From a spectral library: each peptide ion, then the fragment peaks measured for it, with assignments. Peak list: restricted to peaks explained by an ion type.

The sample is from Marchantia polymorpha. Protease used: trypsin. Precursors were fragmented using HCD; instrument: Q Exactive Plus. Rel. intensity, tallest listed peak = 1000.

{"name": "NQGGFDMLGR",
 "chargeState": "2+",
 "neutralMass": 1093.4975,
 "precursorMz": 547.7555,
 "mz": [101.071, 104.053, 120.081, 175.119, 226.082, 232.140, 243.108, 345.224, 476.263, 481.730, 591.292, 795.379, 852.401],
 "y": [56, 222, 193, 260, 257, 144, 241, 131, 285, 129, 264, 244, 1000],
 "annotation": ["Q immonium", "M immonium", "F immonium", "y1", "b2-NH3", "y2", "b2", "y3", "y4", "y9-H2O++", "y5", "y7", "y8"]}
Estimated probability: 0.99

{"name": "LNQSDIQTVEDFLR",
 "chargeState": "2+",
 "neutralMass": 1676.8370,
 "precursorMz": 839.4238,
 "mz": [101.071, 120.081, 175.119, 183.113, 198.087, 200.140, 201.124, 211.107, 216.097, 228.134, 242.150, 243.108, 288.203, 313.113, 331.125, 339.165, 356.192, 426.200, 435.271, 443.225, 445.168, 495.250, 540.239, 541.228, 550.298, 558.252, 654.308, 671.332, 679.341, 716.857, 778.408, 830.910, 879.455, 989.511, 990.488, 1007.513, 1120.600, 1235.626, 1304.637, 1322.658, 1433.694, 1450.712],
 "y": [352, 155, 258, 96, 52, 75, 63, 129, 127, 397, 57, 266, 109, 87, 146, 173, 269, 104, 275, 65, 134, 60, 70, 149, 285, 187, 83, 85, 502, 252, 389, 63, 835, 142, 222, 1000, 523, 487, 78, 855, 108, 182],
 "annotation": ["Q immonium", "F immonium", "y1", "int TV-H2O", "int QS-H2O", "a2", "int TV", "b2-NH3", "int QS", "b2", "int IQ", "int NQ", "y2", "int QSD-H2O", "int QSD", "b3-NH3", "b3", "b4-NH3", "y3", "b4", "int NQSD", "y8-H2O++", "b5-H2O", "b5-NH3", "y4", "b5", "b6-NH3", "b6", "y5", "y12-H2O++", "y6", "p-NH3++", "y7", "y8-H2O", "y8-NH3", "y8", "y9", "y10", "y11-H2O", "y11", "y12-NH3", "y12"]}
Estimated probability: 0.99

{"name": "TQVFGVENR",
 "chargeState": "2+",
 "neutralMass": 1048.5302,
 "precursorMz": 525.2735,
 "mz": [101.071, 112.087, 120.081, 158.092, 175.118, 202.118, 212.102, 213.086, 228.132, 230.113, 272.134, 289.161, 329.181, 361.184, 401.181, 418.204, 465.741, 516.262, 517.269, 574.293, 704.332, 721.361, 820.430, 931.464],
 "y": [16, 27, 52, 19, 138, 50, 88, 36, 18, 1000, 36, 151, 153, 31, 18, 63, 43, 18, 50, 364, 41, 730, 788, 65],
 "annotation": ["Q immonium", "R-NH3 immonium", "F immonium", "y1-NH3", "y1", "a2", "b2-H2O", "b2-NH3", "int QV", "b2", "y2-NH3", "y2", "b3", "y6++", "y3-NH3", "y3", "y8-H2O++", "p-H2O++", "y4", "y5", "y6-NH3", "y6", "y7", "y8-NH3"]}
Estimated probability: 0.99